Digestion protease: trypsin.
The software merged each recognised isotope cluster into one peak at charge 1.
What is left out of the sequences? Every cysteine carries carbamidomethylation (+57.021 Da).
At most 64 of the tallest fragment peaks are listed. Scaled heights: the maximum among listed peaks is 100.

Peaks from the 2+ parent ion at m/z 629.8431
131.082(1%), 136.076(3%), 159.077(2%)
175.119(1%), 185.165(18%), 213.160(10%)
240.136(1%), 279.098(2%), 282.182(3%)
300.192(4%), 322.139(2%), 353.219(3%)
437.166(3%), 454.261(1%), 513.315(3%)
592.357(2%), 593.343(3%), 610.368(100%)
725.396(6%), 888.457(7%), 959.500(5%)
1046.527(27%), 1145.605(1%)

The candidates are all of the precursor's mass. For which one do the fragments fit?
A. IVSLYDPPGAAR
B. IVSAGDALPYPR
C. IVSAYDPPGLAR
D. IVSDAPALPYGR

Option C, IVSAYDPPGLAR.

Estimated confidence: 0.99
Peak identities: y1 at 175.12, y5 at 513.32, y6 at 610.37, y7 at 725.40, y8 at 888.46, y9 at 959.50, y10 at 1046.53, y11 at 1145.61, b2 at 213.16, b3 at 300.19, y6-NH3 at 593.34, b3-H2O at 282.18, b4-H2O at 353.22, a2 at 185.17, SA-CO internal at 131.08, SA internal at 159.08, YD internal at 279.10, SAY internal at 322.14, SAYD internal at 437.17, Imm-Y at 136.08